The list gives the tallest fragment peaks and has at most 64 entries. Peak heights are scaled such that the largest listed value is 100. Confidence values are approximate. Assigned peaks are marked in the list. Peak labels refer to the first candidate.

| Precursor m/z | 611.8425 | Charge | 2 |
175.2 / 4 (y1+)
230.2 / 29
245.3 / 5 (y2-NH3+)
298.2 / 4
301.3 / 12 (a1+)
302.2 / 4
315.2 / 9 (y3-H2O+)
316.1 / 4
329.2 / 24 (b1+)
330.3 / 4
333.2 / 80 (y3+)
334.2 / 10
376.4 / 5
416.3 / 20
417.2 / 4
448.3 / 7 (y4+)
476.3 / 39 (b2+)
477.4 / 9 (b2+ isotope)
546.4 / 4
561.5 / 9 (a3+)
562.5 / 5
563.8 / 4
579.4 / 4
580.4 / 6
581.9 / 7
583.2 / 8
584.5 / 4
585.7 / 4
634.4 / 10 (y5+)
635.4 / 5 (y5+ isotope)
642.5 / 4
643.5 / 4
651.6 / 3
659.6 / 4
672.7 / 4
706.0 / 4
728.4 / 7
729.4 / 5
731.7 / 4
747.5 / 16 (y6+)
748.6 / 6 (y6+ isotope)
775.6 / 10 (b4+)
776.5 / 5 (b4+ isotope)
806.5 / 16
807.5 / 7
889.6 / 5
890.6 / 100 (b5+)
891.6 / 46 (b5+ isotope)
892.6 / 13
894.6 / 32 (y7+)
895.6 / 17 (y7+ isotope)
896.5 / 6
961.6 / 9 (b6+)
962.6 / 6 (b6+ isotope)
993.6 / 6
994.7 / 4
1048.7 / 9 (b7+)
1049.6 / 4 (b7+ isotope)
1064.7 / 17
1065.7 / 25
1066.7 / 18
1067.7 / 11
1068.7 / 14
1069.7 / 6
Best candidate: [TMT6plex]-VFLWDASR - almost certain, 99%
Precursor error: -0.4 ppm
Matched intensity: 60%
Bonds covered: 7 of 7
Taxon: Pelagomonas calceolata
Neutral mass: 1221.670 Da

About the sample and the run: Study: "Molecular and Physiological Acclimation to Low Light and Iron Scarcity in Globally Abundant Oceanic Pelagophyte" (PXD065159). Source species: Pelagomonas calceolata. Cell pellets lysed, proteins reduced, alkylated, trypsin digested, C18 desalted, TMT10plex labelled with pooled reference channels, five sets fractionated by high-pH C18 and analysed on an LTQ Orbitrap Velos. Experimental condition: strain: CCMP1756; material: cells; medium: Aquil synthetic seawater; mixed conditions: iron replete, deplete and resupply at high and low light, day and night, plus pooled reference; fraction: 10. Protease: trypsin. How were the spectra acquired? On LTQ Orbitrap Velos, using CID. Fragments were measured at unit resolution, so match them within 0.5 m/z.